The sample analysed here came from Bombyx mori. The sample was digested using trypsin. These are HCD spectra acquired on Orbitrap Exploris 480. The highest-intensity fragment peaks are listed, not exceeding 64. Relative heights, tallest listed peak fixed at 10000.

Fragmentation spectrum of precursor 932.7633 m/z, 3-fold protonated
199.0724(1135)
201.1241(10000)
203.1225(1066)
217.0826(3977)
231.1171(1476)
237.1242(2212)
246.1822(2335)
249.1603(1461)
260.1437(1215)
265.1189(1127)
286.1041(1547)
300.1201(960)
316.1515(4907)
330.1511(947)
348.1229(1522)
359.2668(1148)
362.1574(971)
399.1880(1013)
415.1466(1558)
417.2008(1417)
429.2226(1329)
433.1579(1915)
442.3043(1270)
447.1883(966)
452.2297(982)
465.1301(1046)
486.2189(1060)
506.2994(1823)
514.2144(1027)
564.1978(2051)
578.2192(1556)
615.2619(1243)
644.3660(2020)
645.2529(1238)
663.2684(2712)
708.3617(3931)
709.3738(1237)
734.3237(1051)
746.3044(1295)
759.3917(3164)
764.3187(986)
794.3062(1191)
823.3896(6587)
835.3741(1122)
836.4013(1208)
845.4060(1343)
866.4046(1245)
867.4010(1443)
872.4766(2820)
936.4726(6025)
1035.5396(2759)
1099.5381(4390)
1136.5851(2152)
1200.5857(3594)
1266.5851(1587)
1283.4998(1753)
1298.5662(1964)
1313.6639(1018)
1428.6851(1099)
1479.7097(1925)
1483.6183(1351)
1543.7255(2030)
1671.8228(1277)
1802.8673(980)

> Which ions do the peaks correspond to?
246.1822 is y_2, 359.2668 is y_3, 506.2994 is y_4, 708.3617 is y_6, 823.3896 is y_7, 936.4726 is y_8, 1099.5381 is y_9, 1200.5857 is y_10, 1313.6639 is y_11, 1428.6851 is y_12, 1543.7255 is y_13, 1671.8228 is y_14, 1802.8673 is y_15, 201.1241 is b_2, 316.1515 is b_3, 417.2008 is b_4, 764.3187 is b_7, 1483.6183 is b_13, 442.3043 is y_4-64, 644.3660 is y_6-64, 759.3917 is y_7-64, 872.4766 is y_8-64, 1035.5396 is y_9-64, 1136.5851 is y_10-64, 399.1880 is b_4-18, 486.2189 is b_5-18, 615.2619 is b_6-18, 746.3044 is b_7-18, 199.0724 is DT-18 internal, 203.1225 is MV-28 internal, 217.0826 is DT internal, 231.1171 is MV internal, 237.1242 is TY-28 internal, 260.1437 is MK internal, 265.1189 is TY internal, 348.1229 is SEM internal, 362.1574 is MVM internal, 433.1579 is DTSE internal, 465.1301 is DSDM[Oxidation] internal

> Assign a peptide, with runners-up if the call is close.
1) TVDTSEMVMMKDDLTYLDSDM[Oxidation]LVK | 99%

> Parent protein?
Sex-specific storage-protein 1 (SP1, P09179), residues 710 to 733 (shared; other genes: 1).

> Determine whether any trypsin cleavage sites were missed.
The count is 1, after K11.

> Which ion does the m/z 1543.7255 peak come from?
The peak at m/z 1543.7255 belongs to y_13, i.e. the last 13 residues (DDLTYLDSDMLVK), charge 1+.

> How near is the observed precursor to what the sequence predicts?
Taking 932.7614 as the calculated m/z, the error equals +2.0 ppm.